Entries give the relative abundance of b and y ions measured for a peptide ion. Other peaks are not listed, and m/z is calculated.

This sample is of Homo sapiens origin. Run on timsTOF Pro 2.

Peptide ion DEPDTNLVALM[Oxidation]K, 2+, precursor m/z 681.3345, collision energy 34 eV
1. mz:245.077 ab:39 b2
2. mz:294.148 ab:20 y2
3. mz:407.232 ab:36 y3
4. mz:478.269 ab:100 y4
5. mz:558.204 ab:16 b5
6. mz:577.338 ab:78 y5
7. mz:672.247 ab:20 b6
8. mz:690.422 ab:25 y6
9. mz:785.331 ab:20 b7
10. mz:804.465 ab:58 y7
11. mz:884.400 ab:28 b8
12. mz:905.512 ab:34 y8
13. mz:1020.539 ab:23 y9
14. mz:1068.521 ab:30 b10
15. mz:1117.592 ab:25 y10

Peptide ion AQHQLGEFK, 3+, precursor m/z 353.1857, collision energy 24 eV
1. mz:294.181 ab:50 y2
2. mz:337.162 ab:31 b3
3. mz:361.198 ab:22 y6++
4. mz:423.224 ab:38 y3
5. mz:429.727 ab:52 y7++
6. mz:465.220 ab:34 b4
7. mz:480.245 ab:100 y4
8. mz:578.305 ab:15 b5
9. mz:593.329 ab:50 y5
10. mz:635.326 ab:32 b6
11. mz:721.388 ab:35 y6
12. mz:858.447 ab:7 y7

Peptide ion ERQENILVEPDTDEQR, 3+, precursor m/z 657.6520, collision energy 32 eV
1. mz:303.178 ab:21 y2
2. mz:329.151 ab:68 b5++
3. mz:385.693 ab:54 b6++
4. mz:414.210 ab:35 b3
5. mz:430.691 ab:31 y7++
6. mz:432.220 ab:17 y3
7. mz:442.235 ab:49 b7++
8. mz:491.769 ab:32 b8++
9. mz:495.212 ab:38 y8++
10. mz:543.252 ab:46 b4
11. mz:556.291 ab:52 b9++
12. mz:648.295 ab:44 y5
13. mz:657.295 ab:67 b5
14. mz:657.830 ab:18 y11++
15. mz:763.322 ab:17 y6
16. mz:770.368 ab:100 b13++
17. mz:770.379 ab:76 b6
18. mz:860.374 ab:64 y7
19. mz:883.463 ab:43 b7
20. mz:982.532 ab:43 b8
21. mz:989.417 ab:38 y8
22. mz:1088.485 ab:40 y9
23. mz:1111.574 ab:30 b9